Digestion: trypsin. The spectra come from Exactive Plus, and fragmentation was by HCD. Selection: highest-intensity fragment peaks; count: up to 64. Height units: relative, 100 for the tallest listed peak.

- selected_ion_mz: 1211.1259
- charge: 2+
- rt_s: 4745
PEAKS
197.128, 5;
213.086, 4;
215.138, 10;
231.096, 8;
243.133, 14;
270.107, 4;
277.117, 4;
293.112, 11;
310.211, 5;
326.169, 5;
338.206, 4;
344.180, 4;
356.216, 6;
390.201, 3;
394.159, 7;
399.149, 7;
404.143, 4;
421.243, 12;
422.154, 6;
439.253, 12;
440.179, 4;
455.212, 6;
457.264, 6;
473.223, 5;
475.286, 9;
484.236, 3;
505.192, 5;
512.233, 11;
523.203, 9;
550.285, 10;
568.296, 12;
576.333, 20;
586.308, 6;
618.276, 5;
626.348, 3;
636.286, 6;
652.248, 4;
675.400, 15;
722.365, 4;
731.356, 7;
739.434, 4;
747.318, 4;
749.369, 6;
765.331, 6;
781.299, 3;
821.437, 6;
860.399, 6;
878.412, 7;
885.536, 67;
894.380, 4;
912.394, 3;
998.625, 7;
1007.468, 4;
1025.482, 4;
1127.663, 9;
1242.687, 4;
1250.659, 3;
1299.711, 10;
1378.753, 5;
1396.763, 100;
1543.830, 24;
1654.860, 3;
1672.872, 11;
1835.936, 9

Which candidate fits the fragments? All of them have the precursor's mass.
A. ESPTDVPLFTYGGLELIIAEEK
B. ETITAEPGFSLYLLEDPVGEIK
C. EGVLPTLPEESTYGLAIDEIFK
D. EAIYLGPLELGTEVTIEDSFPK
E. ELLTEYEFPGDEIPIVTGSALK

E. Matches (b and y ions) = 0 for A, 2 for B, 0 for C, 0 for D and 19 for E.

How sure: firm
Peak assignments: 1396.763 is y14, 885.536 is y9, 1543.830 is y15, 576.333 is y6, 675.400 is y7, 243.133 is b2, 568.296 is b5-H2O, 439.253 is b4-H2O, 512.233 is int(PGDEI), 293.112 is int(EY), 1672.872 is y16, 215.138 is a2, 1299.711 is y13, 475.286 is y5, 1835.936 is y17, 1127.663 is y11, 523.203 is int(TEYE), 231.096 is int(TE), 731.356 is b6-H2O, 998.625 is y10, 878.412 is b7, 394.159 is int(TEY), 399.149 is int(PGDE), 860.399 is b7-H2O, 356.216 is b3, 422.154 is int(EYE), 586.308 is b5, 455.212 is int(DEIP), 457.264 is b4, 749.369 is b6, 310.211 is int(PIV), 326.169 is int(LTE-H2O), 1378.753 is y14-H2O, 213.086 is int(TE-H2O), 440.179 is int(YEF), 404.143 is int(EYE-H2O), 1007.468 is b8-H2O, 338.206 is b3-H2O, 1025.482 is b8, 344.180 is int(LTE), 277.117 is int(EF), 270.107 is int(PGD), 1242.687 is y12, 1654.860 is y16-H2O